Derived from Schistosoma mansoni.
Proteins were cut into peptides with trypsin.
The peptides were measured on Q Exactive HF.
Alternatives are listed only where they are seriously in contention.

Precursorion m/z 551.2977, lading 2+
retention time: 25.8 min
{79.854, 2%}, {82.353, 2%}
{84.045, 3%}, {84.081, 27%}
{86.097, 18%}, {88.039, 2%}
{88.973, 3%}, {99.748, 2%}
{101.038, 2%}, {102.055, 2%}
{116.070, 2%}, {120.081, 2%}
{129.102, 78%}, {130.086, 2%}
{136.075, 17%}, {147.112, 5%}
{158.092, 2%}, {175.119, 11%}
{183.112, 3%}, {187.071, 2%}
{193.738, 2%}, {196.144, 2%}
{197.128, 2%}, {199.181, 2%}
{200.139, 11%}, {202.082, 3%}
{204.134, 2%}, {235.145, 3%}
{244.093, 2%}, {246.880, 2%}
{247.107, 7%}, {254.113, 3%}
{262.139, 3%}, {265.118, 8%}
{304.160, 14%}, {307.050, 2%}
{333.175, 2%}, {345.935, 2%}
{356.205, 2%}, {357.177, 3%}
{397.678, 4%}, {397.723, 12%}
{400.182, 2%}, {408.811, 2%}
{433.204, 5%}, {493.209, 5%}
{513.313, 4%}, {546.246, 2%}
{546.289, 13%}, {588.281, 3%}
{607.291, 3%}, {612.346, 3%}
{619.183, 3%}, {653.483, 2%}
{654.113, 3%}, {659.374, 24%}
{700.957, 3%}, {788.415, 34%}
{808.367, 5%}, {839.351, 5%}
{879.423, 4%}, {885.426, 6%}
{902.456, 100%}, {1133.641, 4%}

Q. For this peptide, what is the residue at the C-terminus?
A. R, arginine.

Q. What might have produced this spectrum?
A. AKNELLEER
Estimated probability: 99%

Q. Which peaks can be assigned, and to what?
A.
- 175.119: y1
- 304.160: y2
- 433.204: y3
- 546.289: y4
- 659.374: y5
- 788.415: y6
- 902.456: y7
- 200.139: b2
- 158.092: y1-NH3
- 885.426: y7-NH3
- 183.112: b2-NH3
- 244.093: int. NE
- 357.177: int. NEL
- 84.045: immonium E-H2O
- 84.081: immonium K-NH3
- 86.097: immonium L/I
- 102.055: immonium E